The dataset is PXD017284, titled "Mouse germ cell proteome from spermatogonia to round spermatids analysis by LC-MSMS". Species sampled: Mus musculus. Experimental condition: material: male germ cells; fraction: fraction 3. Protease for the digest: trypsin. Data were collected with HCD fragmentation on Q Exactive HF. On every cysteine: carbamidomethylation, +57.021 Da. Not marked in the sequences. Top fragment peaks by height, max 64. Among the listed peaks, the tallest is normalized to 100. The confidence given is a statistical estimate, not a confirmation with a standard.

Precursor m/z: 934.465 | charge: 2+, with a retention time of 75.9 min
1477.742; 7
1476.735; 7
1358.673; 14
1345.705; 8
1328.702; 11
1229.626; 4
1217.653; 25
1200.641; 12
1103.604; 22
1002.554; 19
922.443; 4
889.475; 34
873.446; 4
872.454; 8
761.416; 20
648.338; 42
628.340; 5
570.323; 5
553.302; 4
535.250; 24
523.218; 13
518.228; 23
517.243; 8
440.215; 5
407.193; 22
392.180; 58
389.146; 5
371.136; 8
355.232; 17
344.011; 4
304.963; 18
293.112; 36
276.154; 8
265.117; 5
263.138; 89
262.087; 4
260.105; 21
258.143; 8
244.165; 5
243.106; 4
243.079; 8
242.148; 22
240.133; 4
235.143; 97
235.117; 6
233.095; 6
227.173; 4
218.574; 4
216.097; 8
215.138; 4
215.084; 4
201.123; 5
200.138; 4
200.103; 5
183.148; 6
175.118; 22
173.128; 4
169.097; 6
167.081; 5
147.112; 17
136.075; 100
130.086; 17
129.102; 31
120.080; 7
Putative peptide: VYEMQNTIQILQMEK (confidence 99%)
PTMs: none
Elemental formula: C81H134N20O26S2
Calculated monoisotopic mass: 1866.9220 Da
Matched intensity: 81%
Protein: Thyroid hormone receptor interactor 11 (Trip11, B2RY51)
Peak annotations: 136.075 (imm. Y), 235.143 (a2), 263.138 (b2), 392.180 (b3), 648.338 (y5), 293.112 (int(YE)), 889.475 (y7), 129.102 (y1-H2O), 1217.653 (y10), 535.250 (y4), 518.228 (y4-NH3), 1103.604 (y9), 407.193 (y3), 242.148 (int(IQ)), 260.105 (int(MQ)), 761.416 (y6), 1002.554 (y8), 130.086 (y1-NH3), 147.112 (y1), 355.232 (int(IQI)), 523.218 (b4), 872.454 (y7-NH3), 371.136 (int(EMQ-H2O)), 517.243 (y4-H2O), 276.154 (y2), 1345.705 (y11), 258.143 (y2-H2O), 216.097 (int(NT)), 1477.742 (y12 isotope), 1476.735 (y12), 389.146 (int(EMQ)), 265.117 (int(YE-CO)), 243.106 (int(QN)), 215.138 (int(TI)), 227.173 (int(IL))